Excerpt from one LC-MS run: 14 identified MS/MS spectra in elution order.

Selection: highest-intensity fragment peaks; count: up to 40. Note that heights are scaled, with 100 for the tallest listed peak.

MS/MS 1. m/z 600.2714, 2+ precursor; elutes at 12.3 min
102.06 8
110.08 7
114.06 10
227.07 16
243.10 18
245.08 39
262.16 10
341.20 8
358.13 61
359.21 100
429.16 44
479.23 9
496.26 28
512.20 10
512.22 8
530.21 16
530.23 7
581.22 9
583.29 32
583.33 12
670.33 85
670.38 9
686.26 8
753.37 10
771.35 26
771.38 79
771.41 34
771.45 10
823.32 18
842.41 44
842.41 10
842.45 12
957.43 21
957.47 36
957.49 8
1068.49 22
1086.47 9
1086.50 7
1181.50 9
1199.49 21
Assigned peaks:
m/z 102.06: Imm-E
m/z 114.06: b1
m/z 227.07: internal-ED-H2O
m/z 243.10: b2
m/z 245.08: internal-ED
m/z 262.16: y2
m/z 341.20: y3-H2O
m/z 358.13: b3
m/z 359.21: y3
m/z 429.16: b4
m/z 479.23: y9 2+
m/z 496.26: y4
m/z 512.20: b5-H2O
m/z 530.21: b5
m/z 583.29: y5
m/z 670.33: y6
m/z 686.26: b7-H2O
m/z 753.37: y7-H2O
m/z 771.38: y7
m/z 823.32: b8-H2O
m/z 842.41: y8
m/z 957.43: y9
m/z 1068.49: y10-H2O
m/z 1086.47: y10
Rank 1: (ac)-AEDATSSHPSR (prob. 99%)
Molecular formula: C47H74N16O21
Precursor error: +5.7 ppm
Share of listed intensity explained: 76%

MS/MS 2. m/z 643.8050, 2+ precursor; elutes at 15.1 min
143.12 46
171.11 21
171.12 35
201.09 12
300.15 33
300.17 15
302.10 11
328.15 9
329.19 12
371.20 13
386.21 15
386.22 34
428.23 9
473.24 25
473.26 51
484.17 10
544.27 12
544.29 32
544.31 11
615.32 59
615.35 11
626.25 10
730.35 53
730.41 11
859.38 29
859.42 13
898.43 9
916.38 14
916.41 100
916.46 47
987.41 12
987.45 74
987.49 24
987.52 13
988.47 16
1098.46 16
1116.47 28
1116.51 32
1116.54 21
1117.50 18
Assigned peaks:
m/z 143.12: a2
m/z 171.11: b2
m/z 300.15: b3
m/z 302.10: internal-GED
m/z 329.19: y3
m/z 371.20: b4
m/z 386.22: y4
m/z 428.23: b5
m/z 473.24: y5
m/z 544.29: y6
m/z 615.32: y7
m/z 730.35: y8
m/z 859.38: y9
m/z 898.43: y10-H2O
m/z 916.41: y10
m/z 987.45: y11
m/z 1098.46: y12-H2O
m/z 1116.47: y12
Rank 1: AVEAGEDAASGPGR (prob. 99%)
Molecular formula: C51H83N17O22
Precursor error: +4.3 ppm
Share of listed intensity explained: 59%

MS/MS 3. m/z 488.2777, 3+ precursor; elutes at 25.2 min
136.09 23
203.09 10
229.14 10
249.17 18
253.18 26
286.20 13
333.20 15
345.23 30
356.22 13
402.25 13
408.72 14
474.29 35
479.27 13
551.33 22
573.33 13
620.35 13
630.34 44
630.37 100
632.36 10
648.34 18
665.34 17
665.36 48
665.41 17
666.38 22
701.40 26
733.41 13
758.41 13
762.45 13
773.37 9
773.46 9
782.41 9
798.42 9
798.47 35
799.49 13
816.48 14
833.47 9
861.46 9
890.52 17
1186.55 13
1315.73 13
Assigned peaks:
m/z 229.14: y2-NH3
m/z 253.18: b2-NH3
m/z 333.20: b6 2+
m/z 345.23: y3
m/z 408.72: b8-NH3 2+
m/z 474.29: y4
m/z 551.33: b5
m/z 573.33: y5
m/z 630.37: y6
m/z 648.34: b6-NH3
m/z 665.36: b6
m/z 666.38: y13-H2O 2+
m/z 701.40: y7
m/z 762.45: b7
m/z 798.47: y8
m/z 816.48: b8-NH3
m/z 833.47: b8
m/z 890.52: b9
Rank 1: LRPPSNPAGVEVAR (prob. 90%)
Molecular formula: C63H107N21O19
Precursor error: +4.1 ppm
Share of listed intensity explained: 60%

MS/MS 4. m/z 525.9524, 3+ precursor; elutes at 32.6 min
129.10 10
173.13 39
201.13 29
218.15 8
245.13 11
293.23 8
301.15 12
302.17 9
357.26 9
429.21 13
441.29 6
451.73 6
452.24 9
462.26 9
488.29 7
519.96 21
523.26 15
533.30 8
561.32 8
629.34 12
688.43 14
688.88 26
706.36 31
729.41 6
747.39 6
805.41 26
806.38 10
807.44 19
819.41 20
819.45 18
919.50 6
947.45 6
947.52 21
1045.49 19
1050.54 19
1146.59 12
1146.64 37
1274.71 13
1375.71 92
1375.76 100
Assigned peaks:
m/z 129.10: y1-H2O
m/z 173.13: a2
m/z 201.13: b2
m/z 218.15: y2
m/z 301.15: internal-TQA
m/z 302.17: b3
m/z 441.29: internal-AQKL
m/z 462.26: y4
m/z 519.96: precursor-H2O 3+
m/z 629.34: b6
m/z 706.36: y6
m/z 729.41: y13-NH3 2+
m/z 819.45: y7
m/z 947.52: y8
m/z 1146.64: y10
m/z 1274.71: y11
m/z 1375.71: y12
Rank 1: TVTQAQKLDEMLAK (prob. 99%)
Molecular formula: C67H118N18O23S
Precursor error: +1.0 ppm
Share of listed intensity explained: 50%

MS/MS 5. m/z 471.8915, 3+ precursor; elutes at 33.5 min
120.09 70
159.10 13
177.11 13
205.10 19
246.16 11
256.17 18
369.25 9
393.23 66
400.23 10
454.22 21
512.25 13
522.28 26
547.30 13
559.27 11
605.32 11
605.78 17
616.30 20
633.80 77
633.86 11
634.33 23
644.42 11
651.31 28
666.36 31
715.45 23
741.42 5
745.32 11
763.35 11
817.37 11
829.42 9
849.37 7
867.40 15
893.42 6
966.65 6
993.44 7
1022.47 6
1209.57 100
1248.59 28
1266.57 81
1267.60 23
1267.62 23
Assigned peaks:
m/z 120.09: a1
m/z 159.10: Imm-W
m/z 177.11: a2
m/z 205.10: b2
m/z 246.16: y2
m/z 393.23: y3
m/z 512.25: y8 2+
m/z 522.28: y4
m/z 547.30: b4
m/z 559.27: internal-WRTD
m/z 633.80: y10 2+
m/z 651.31: y5
m/z 745.32: b6-H2O
m/z 763.35: b6
m/z 849.37: y7-H2O
m/z 867.40: y7
m/z 1209.57: y9
m/z 1248.59: y10-H2O
m/z 1266.57: y10
Rank 1: FGWRTDEEFAR (prob. 99%)
Molecular formula: C64H88N18O19
Precursor error: +3.8 ppm
Share of listed intensity explained: 67%

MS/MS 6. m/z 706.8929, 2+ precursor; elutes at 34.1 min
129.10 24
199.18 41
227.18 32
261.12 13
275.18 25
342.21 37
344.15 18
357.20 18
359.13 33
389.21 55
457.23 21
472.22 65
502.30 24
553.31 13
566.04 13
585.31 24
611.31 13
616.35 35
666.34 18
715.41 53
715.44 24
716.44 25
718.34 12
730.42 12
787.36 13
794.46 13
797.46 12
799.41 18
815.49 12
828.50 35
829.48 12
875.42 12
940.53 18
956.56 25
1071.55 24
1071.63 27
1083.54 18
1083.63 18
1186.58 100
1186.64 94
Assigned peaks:
m/z 129.10: y1-H2O
m/z 199.18: a2
m/z 227.18: b2
m/z 275.18: y2
m/z 342.21: b3
m/z 344.15: internal-IDD
m/z 359.13: internal-DDQ
m/z 389.21: y3
m/z 457.23: b4
m/z 502.30: y4
m/z 585.31: b5
m/z 616.35: y5
m/z 715.41: y6
m/z 797.46: b7
m/z 828.50: y7
m/z 956.56: y8
m/z 1071.55: y9
m/z 1186.58: y10
Rank 1: IIDDQLVNINQK (prob. 99%)
Molecular formula: C61H105N17O21
Precursor error: +2.9 ppm
Share of listed intensity explained: 56%

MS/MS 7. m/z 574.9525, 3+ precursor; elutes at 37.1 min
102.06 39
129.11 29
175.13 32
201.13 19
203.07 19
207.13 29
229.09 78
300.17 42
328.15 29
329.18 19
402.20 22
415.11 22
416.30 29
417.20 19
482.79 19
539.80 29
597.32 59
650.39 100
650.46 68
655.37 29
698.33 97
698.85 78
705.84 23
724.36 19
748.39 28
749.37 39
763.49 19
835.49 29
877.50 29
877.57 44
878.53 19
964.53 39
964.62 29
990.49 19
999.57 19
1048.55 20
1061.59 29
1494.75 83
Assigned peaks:
m/z 129.11: Imm-R
m/z 201.13: internal-LS
m/z 203.07: internal-SD
m/z 229.09: b2
m/z 328.15: b3
m/z 416.30: y3
m/z 482.79: y8 2+
m/z 539.80: y9 2+
m/z 597.32: y10 2+
m/z 650.39: y5
m/z 698.33: y12 2+
m/z 763.49: y6
m/z 877.50: y7
m/z 964.53: y8
m/z 1061.59: y9-NH3
m/z 1494.75: y13
Rank 1: (ac)-GEVSDDNSNLSFLKR (prob. 99%)
Molecular formula: C72H115N21O28
Precursor error: +7.9 ppm
Share of listed intensity explained: 51%

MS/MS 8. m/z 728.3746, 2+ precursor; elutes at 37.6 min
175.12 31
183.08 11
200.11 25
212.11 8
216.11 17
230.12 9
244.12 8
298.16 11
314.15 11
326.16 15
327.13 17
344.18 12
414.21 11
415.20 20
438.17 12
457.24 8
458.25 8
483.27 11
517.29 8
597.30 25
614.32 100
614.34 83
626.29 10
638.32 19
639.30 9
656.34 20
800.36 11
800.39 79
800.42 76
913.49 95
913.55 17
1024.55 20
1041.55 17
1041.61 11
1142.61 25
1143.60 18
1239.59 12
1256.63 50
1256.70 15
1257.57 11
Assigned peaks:
m/z 175.12: y1
m/z 183.08: b2-NH3
m/z 200.11: b2
m/z 212.11: internal-PN
m/z 314.15: b3
m/z 415.20: b4
m/z 457.24: y7 2+
m/z 517.29: y4
m/z 597.30: y5-NH3
m/z 614.32: y5
m/z 638.32: b6-H2O
m/z 639.30: b6-NH3
m/z 656.34: b6
m/z 800.42: y6
m/z 913.49: y7
m/z 1024.55: y8-NH3
m/z 1041.55: y8
m/z 1142.61: y9
m/z 1143.60: y9 M+1
m/z 1239.59: y10-NH3
m/z 1256.63: y10
Rank 1: AQNTQLWPNLDR (prob. 99%)
Molecular formula: C63H98N20O20
Precursor error: +5.5 ppm
Share of listed intensity explained: 62%

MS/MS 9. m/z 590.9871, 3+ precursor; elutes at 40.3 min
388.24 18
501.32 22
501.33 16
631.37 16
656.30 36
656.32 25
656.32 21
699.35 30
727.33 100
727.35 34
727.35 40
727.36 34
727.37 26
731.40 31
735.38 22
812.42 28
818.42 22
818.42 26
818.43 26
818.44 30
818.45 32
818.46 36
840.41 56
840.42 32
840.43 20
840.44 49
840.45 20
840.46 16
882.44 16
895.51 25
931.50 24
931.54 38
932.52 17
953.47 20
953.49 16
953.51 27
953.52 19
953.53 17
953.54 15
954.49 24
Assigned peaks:
m/z 388.24: y3
m/z 501.32: y4
m/z 656.30: b5
m/z 699.35: a6
m/z 727.35: b6
m/z 731.40: y6
m/z 812.42: a7
m/z 818.44: y7
m/z 840.42: b7
m/z 931.54: y8
m/z 953.51: b8
Rank 1: (ac)-AREEQALLSTEIVNR (prob. 99%)
Molecular formula: C74H127N23O27
Precursor error: +6.9 ppm
Share of listed intensity explained: 29%

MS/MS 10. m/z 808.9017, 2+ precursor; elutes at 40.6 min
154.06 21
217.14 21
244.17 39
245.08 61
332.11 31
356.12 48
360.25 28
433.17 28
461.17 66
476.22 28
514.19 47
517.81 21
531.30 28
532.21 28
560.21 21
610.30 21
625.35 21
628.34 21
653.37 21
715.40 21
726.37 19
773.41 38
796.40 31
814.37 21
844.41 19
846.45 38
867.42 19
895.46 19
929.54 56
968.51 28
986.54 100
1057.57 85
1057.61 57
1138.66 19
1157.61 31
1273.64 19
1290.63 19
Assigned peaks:
m/z 244.17: y2
m/z 332.11: b3
m/z 433.17: a4
m/z 461.17: b4
m/z 531.30: y4
m/z 560.21: b5
m/z 773.41: y6
m/z 929.54: y8
m/z 968.51: y9-H2O
m/z 986.54: y9
m/z 1057.57: y10
m/z 1138.66: y11-H2O
Rank 1: SEDEVAGGVLETWPK (prob. 90%)
Molecular formula: C71H109N17O26
Precursor error: +9.8 ppm
Share of listed intensity explained: 43%

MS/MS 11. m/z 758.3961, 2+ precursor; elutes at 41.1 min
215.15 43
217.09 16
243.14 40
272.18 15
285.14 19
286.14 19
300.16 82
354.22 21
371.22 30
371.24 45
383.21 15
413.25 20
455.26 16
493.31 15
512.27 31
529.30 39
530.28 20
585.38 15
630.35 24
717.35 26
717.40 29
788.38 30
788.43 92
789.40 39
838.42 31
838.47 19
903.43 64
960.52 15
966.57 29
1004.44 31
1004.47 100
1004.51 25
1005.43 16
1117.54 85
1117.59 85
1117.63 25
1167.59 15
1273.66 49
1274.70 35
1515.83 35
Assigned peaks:
m/z 215.15: a2
m/z 243.14: b2
m/z 286.14: internal-EGV
m/z 300.16: b3
m/z 512.27: y4-NH3
m/z 529.30: y4
m/z 630.35: y5
m/z 717.35: y6
m/z 788.43: y7
m/z 903.43: y8
m/z 1004.47: y9
m/z 1117.54: y10
m/z 1273.66: y12
Rank 1: LEGVLTDASTPWAR (prob. 99%)
Molecular formula: C67H106N18O22
Precursor error: +3.1 ppm
Share of listed intensity explained: 50%

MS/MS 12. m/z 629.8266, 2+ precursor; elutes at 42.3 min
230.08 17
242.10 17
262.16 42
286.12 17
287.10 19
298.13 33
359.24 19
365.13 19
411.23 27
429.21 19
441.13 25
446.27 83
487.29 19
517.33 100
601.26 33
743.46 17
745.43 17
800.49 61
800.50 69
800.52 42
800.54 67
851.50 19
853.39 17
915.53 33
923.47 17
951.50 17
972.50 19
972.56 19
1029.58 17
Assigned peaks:
m/z 230.08: b3
m/z 262.16: y2
m/z 287.10: b4
m/z 441.13: b6-H2O
m/z 446.27: y4
m/z 517.33: y5
m/z 743.46: y7
m/z 800.50: y8
m/z 915.53: y9
m/z 972.56: y10
m/z 1029.58: y11
Rank 1: GGDGGDGILAALSR (prob. 99%)
Molecular formula: C51H87N17O20
Precursor error: +5.8 ppm
Share of listed intensity explained: 48%

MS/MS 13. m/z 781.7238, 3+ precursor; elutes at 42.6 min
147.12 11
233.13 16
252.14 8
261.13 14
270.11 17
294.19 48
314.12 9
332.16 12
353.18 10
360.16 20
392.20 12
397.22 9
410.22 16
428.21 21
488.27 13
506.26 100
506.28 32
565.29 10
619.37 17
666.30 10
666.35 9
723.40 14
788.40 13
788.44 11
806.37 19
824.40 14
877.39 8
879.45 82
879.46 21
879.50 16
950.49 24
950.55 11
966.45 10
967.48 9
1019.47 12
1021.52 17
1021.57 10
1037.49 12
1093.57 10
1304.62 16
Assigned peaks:
m/z 270.11: internal-PGD
m/z 294.19: y2
m/z 332.16: internal-APY
m/z 410.22: b5-H2O
m/z 428.21: b5
m/z 488.27: y4-H2O
m/z 506.26: y4
m/z 565.29: internal-PAPPTT
m/z 619.37: y5
m/z 723.40: b8
m/z 806.37: b9-H2O
m/z 824.40: b9
m/z 879.46: y7
m/z 950.49: y8
m/z 1021.52: y9
m/z 1304.62: b15-H2O
Rank 1: ASTPAPPTTPGDASAAAPYIPDFK (prob. 90%)
Molecular formula: C106H159N25O35
Precursor error: +2.8 ppm
Share of listed intensity explained: 51%

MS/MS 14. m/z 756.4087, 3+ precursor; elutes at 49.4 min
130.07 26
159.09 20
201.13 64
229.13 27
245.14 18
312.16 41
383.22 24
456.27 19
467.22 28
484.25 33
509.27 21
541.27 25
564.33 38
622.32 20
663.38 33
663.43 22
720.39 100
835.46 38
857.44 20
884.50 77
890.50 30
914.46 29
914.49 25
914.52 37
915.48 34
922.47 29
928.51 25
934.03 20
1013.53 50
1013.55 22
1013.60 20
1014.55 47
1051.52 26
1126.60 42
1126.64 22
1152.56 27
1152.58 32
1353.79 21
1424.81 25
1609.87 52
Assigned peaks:
m/z 201.13: a2
m/z 229.13: b2
m/z 312.16: y5 2+
m/z 541.27: b6-H2O
m/z 720.39: y6
m/z 857.44: y7
m/z 914.46: b11
m/z 914.49: y8
m/z 934.03: y19 2+
m/z 1013.55: y9
m/z 1126.64: y10
m/z 1353.79: y12
m/z 1424.81: y13
m/z 1609.87: y16
Rank 1: DLTAGTVGGAANLIVGHPFDTIK (prob. 90%)
Molecular formula: C101H163N27O32
Precursor error: +3.8 ppm
Share of listed intensity explained: 38%
Organism: Zea mays

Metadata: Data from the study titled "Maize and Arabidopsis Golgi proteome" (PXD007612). The study covers Arabidopsis thaliana and Zea mays. The study compares the proteomes of ER and Golgi membranes isolated by flotation centrifugation from etiolated maize coleoptiles and young Arabidopsis leaves, focusing on cell wall synthesis enzymes. Maize Golgi membranes were further separated by free-flow electrophoresis into fractions to examine how the proteins are distributed across them. Sucrose-gradient flotation centrifugation of membranes, optional free-flow electrophoresis fractionation, acetone precipitation, overnight trypsin digestion; nanoLC on C18 ChromXP trap and analytical columns (120 min) coupled to a TripleTOF 5600 plus. Protease: trypsin. Acquisition instrument: TripleTOF 5600.